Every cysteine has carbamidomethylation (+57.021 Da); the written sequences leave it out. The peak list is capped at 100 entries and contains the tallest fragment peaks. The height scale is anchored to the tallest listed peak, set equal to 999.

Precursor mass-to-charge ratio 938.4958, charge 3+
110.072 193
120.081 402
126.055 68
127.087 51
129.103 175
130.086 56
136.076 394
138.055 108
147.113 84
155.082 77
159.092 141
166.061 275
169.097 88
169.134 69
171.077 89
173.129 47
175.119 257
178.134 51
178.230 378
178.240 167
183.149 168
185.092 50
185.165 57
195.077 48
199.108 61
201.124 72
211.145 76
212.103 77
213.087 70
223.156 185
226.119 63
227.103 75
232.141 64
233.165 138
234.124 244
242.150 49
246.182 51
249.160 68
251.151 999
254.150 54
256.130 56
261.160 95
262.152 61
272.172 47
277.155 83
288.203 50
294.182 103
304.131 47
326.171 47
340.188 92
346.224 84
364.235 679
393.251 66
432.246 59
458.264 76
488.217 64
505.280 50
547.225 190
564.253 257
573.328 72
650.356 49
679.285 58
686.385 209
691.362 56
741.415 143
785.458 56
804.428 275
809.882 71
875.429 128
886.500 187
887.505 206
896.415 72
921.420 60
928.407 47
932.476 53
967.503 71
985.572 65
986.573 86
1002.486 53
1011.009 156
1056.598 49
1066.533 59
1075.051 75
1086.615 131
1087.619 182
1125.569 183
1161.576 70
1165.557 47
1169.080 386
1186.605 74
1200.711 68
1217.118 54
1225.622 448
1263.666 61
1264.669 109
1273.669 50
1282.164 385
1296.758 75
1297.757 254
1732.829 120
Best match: IHLISTQSAIPYALRVELEDW(diox)NGR
How sure: 85%
Mods: dioxidation on W21; Molecular formula: C125H197N35O39; Monoisotopic mass: 2812.4508 Da; Share of listed intensity explained: 46%; Bonds covered: 12 of 23; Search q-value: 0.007; Source protein: Fibrinogen gamma chain (FGG, P02679); Species: Homo sapiens
Fragment ions:
175.119	y1
232.141	y2
564.253	y4
679.285	y5
875.429	y14^2+
967.503	y16^2+
1011.009	y17^2+
1075.051	y18^2+
1125.569	y19^2+
1169.080	y20^2+
1225.622	y21^2+
1282.164	y22^2+
251.151	b2
364.235	b3
547.225	y4-NH3
1732.829	y14-NH3
1002.486	y17-NH3^2+
1066.533	y18-NH3^2+
1217.118	y21-NH3^2+
346.224	b3-H2O
223.156	a2
173.129	int IS-CO
183.149	int IP-CO
201.124	int IS
211.145	int IP
110.072	Imm-H
136.076	Imm-Y
159.092	Imm-W

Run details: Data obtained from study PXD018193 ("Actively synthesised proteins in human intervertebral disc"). Taxonomy: Homo sapiens. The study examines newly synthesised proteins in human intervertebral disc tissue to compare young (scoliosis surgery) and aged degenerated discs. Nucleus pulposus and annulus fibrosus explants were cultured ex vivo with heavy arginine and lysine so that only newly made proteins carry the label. The sample: material: nucleus pulposus; treatment: ex vivo explant culture with heavy arginine and lysine in hypoxia (1% oxygen); time: 7 days; medium: arginine- and lysine-free alpha-MEM with 10% dialysed FBS, Arg6 and Lys4. The peptides result from digestion with trypsin. The spectra come from Orbitrap Fusion Lumos, and fragmentation was by HCD.